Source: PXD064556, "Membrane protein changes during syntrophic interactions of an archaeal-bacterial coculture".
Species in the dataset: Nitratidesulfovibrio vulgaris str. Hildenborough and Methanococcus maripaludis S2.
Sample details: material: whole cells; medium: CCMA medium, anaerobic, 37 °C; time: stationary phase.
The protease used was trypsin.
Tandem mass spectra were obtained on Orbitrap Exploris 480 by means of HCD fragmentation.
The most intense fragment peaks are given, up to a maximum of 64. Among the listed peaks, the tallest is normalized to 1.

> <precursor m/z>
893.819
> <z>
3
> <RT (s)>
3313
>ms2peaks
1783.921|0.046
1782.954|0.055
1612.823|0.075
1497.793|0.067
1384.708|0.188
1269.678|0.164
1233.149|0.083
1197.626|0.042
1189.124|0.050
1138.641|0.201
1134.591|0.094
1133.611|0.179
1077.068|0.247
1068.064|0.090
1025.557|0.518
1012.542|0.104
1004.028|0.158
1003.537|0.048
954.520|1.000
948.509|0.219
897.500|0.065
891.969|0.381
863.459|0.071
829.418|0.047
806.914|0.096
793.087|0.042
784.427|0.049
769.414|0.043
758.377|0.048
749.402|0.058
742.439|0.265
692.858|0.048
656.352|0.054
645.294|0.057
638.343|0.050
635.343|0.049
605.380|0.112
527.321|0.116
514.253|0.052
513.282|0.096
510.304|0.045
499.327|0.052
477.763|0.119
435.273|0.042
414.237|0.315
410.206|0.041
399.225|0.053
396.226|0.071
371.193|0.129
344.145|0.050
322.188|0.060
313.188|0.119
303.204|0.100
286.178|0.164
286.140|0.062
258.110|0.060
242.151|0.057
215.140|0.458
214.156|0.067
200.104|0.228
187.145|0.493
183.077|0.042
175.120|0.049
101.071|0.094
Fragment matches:
ion	m/z
y(1)+ +R	175.12
y(2)+ +F	322.19
y(3)+ +I	435.27
y(5)+ +GL	605.38
y(6)+ +H	742.44
y(8)++ +PD	477.76
y(9)+ +A	1025.56
y(9)++	513.28
y(10)+ +L	1138.64
y(11)+ +M	1269.68
y(11)++	635.34
y(12)+ +D	1384.71
y(12)++	692.86
y(13)+ +I	1497.79
y(13)++	749.40
y(14)+ +D	1612.82
y(14)++	806.91
y(15)++ +L	863.46
y(16)++ +G	891.97
y(17)++ +L	948.51
y(18)++ +Q	1012.54
y(19)++ +E	1077.07
y(20)++ +I	1133.61
y(21)++ +Q	1197.63
y(22)++ +A	1233.15
b(2)+ +TL	215.14
b(3)+ +A	286.18
b(4)+ +Q	414.24
b(5)+ +I	527.32
b(7)+ +EQ	784.43
b(8)+ +L	897.50
b(9)+ +G	954.52
y(18)-H2O++	1003.54
y(18)-NH3++	1004.03
y(19)-H2O++	1068.06
y(21)-NH3++	1189.12
b(4)-H2O+	396.23
a(2)+	187.15
a(5)+	499.33
internal AQ	200.10
internal QI-CO	214.16
internal QI	242.15
internal EQ	258.11
internal GLD	286.14
internal LAQ	313.19
internal DID	344.15
internal QIE	371.19
internal LGLD	399.23
imm. Q	101.07
What it could be: {"TLAQIEQLGLDIDMLAPDHGLIFR": "99%"}
Mods: none
Formula: C120H195N31O36S
Backbone bonds with an ion: 20 of 23
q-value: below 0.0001
Neutral mass: 2678.435 Da
Residues whose order the peaks leave open: T1-L2, P17-D18, G20-L21